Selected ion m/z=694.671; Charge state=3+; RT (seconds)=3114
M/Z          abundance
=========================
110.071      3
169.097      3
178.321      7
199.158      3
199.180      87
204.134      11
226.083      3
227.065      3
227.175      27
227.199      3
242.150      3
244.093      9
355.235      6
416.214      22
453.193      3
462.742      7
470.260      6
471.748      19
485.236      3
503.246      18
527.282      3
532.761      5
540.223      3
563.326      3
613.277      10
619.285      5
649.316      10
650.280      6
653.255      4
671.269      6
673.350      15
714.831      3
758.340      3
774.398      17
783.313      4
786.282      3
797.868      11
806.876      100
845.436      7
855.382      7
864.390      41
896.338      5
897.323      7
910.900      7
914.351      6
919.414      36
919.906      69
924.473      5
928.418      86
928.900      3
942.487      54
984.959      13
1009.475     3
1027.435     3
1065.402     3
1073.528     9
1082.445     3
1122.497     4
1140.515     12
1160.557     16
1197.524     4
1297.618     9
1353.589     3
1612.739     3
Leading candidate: LIQDPSMHSMPATGLSPDGK
Conf.: confident, 99%
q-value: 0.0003
Residues the ladder does not order: P5-S6, G14-L15, P17-D18, G19-K20
Peaks accounted for: 110.071 (immonium H); 169.097 (int. PA); 199.180 (a2); 204.134 (y2); 227.175 (b2); 242.150 (int. IQ); 244.093 (int. QD); 355.235 (b3); 416.214 (y4); 453.193 (int. PSMH); 462.742 (y10-H2O++); 470.260 (b4); 471.748 (y10++); 485.236 (y5-H2O); 503.246 (y5); 527.282 (int. PATGLS); 540.223 (int. PSMHS); 619.285 (b11++); 649.316 (y13++); 673.350 (y7); 714.831 (y14++); 774.398 (y8); 797.868 (y16-H2O++); 806.876 (y16++); 845.436 (y9); 855.382 (y17-H2O++); 864.390 (y17++); 919.414 (y18-H2O++); 919.906 (y18-NH3++); 924.473 (y10-H2O); 928.418 (y18++); 942.487 (y10); 984.959 (y19++); 1009.475 (b9); 1073.528 (y11); 1122.497 (b10-H2O); 1140.515 (b10); 1160.557 (y12); 1297.618 (y13); 1612.739 (y16)

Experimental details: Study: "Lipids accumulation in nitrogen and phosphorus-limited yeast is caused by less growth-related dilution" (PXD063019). The study covers Yarrowia lipolytica and Rhodotorula toruloides. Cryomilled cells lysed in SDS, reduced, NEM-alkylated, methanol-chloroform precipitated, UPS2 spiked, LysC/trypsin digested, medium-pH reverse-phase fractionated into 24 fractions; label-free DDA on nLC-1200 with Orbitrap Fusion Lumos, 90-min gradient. Conditions of this sample: strain: IFO0880; material: cells; method: label-free data-dependent acquisition, Orbitrap Fusion Lumos. The protease here was trypsin. Precursor fragmentation: HCD.